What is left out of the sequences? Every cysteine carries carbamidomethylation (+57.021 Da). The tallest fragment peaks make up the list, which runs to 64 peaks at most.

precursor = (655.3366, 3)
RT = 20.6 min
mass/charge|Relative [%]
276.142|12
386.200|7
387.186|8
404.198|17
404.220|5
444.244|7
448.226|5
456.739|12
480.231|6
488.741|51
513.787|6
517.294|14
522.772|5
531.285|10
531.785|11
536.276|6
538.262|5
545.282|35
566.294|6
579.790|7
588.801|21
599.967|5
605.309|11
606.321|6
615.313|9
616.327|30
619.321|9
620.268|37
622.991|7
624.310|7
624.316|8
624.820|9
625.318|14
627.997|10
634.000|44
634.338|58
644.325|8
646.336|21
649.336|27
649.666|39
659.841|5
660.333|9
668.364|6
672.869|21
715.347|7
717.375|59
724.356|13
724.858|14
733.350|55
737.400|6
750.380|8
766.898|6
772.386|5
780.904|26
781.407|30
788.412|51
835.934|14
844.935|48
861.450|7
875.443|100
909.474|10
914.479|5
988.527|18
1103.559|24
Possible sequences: {"M(+15.99)KQSEIKDLSAAELQEK": 0.99}
Molecular formula: C82H142N22O31S; Precursor mass error: -2.7 ppm; Order not shown by the fragments: E16-K17
Explained peaks: 276.14 b2+ | 386.20 y3-H2O+ | 387.19 y3-NH3+ | 404.20 b3+ | 404.22 y3+ | 444.24 int(KDLS) | 480.23 b8-NH3++ | 488.74 b8++ | 517.29 y4+ | 536.28 b9-H2O++ | 545.28 b9++ | 579.79 b10-H2O++ | 588.80 b10++ | 606.32 y16+++ | 615.31 b11-H2O++ | 616.33 y11++ | 620.27 b5+ | 624.32 b11++ | 624.82 b11++ isotope | 634.00 p-CH4SO+++ | 634.34 p-CH4SO+++ isotope | 646.34 y5+ | 649.34 p-H2O+++ | 649.67 p-NH3+++ | 659.84 b12++ | 672.87 y12++ | 715.35 b6-H2O+ | 717.38 y6+ | 724.36 b13++ | 724.86 b13++ isotope | 733.35 b6+ | 737.40 y13++ | 772.39 b14-NH3++ | 780.90 b14++ | 781.41 b14++ isotope | 788.41 y7+ | 835.93 b15-H2O++ | 844.94 b15++ | 861.45 b7+ | 875.44 y8+ | 988.53 y9+ | 1103.56 y10+

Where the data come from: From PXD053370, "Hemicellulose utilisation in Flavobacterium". Species sampled: Flavobacterium sp. F52. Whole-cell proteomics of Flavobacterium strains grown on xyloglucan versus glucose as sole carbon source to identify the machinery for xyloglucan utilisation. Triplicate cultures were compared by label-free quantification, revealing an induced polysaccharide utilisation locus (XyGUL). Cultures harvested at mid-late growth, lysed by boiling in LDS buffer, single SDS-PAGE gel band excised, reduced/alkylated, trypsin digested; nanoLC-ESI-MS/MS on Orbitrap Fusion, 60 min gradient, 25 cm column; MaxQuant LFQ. Sample conditions: strain: DSM2064 (UW101); material: whole cells; medium: minimal A medium with glucose. The peptides result from digestion with trypsin. Measurements were performed with Orbitrap Fusion as the instrument.